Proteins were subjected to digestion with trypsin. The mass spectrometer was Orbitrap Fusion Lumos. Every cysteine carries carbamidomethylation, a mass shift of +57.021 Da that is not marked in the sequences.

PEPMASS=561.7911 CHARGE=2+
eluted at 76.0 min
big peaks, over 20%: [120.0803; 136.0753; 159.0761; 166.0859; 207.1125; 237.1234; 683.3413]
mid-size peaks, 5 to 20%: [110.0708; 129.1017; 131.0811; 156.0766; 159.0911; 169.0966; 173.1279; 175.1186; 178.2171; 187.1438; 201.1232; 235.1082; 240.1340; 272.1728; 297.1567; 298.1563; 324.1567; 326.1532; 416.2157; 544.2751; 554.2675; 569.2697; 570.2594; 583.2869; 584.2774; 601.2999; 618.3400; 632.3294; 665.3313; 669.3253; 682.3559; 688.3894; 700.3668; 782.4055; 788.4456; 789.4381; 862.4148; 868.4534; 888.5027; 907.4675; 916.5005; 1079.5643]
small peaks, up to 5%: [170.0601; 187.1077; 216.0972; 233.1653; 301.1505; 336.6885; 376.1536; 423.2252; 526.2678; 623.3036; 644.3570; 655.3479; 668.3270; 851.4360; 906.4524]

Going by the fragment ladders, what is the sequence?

The precursor sits at m/z 561.7911 with charge 2+, so the neutral mass is 1121.568 Da.

y series, read from the C-terminus, beginning at water plus a proton (19.018):
y1 166.0859: +147.0681 = F
y2 237.1234: +71.0375 = A
y3 324.1567: +87.0333 = S
y4 423.2252: +99.0685 = V
Mass difference, last y ion to MH+: 699.35 = residues left unassigned

Reading from the N-terminal end, the b series starts at a proton (1.007):
b2 201.1232: +200.1159 = a gap that could be L/I + S, or T + V
b4 416.2157: +215.0925 = a gap that could be N + T, or Q + S
b5 544.2751: +128.0594 = Q
b6 601.2999: +57.0248 = G
b7 700.3668: +99.0669 = V

That gives <gap 200.1159><gap 215.0925>QGVVSAF; these steps do not settle the rest.

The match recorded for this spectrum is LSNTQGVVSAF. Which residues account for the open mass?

200.1159 Da is LS, whose residues add up to 200.116.
215.0925 Da is NT, whose residues add up to 215.091.
Peptide mass: 1121.572 Da (calculated).

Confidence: very strong, 99%
Identified fragments: 166.0859 (y1+) | 237.1234 (y2+) | 324.1567 (y3+) | 423.2252 (y4+) | 201.1232 (b2+) | 416.2157 (b4+) | 544.2751 (b5+) | 601.2999 (b6+) | 700.3668 (b7+) | 297.1567 (b3-H2O+) | 526.2678 (b5-H2O+) | 583.2869 (b6-H2O+) | 584.2774 (b6-NH3+) | 682.3559 (b7-H2O+) | 683.3413 (b7-NH3+) | 782.4055 (b8-NH3+) | 868.4534 (b9-H2O+) | 173.1279 (a2+) | 131.0811 (int(SA-CO)) | 159.0761 (int(SA)) | 169.0966 (int(VS-H2O)) | 187.1077 (int(VS)) | 216.0972 (int(NT)) | 120.0803 (imm. F)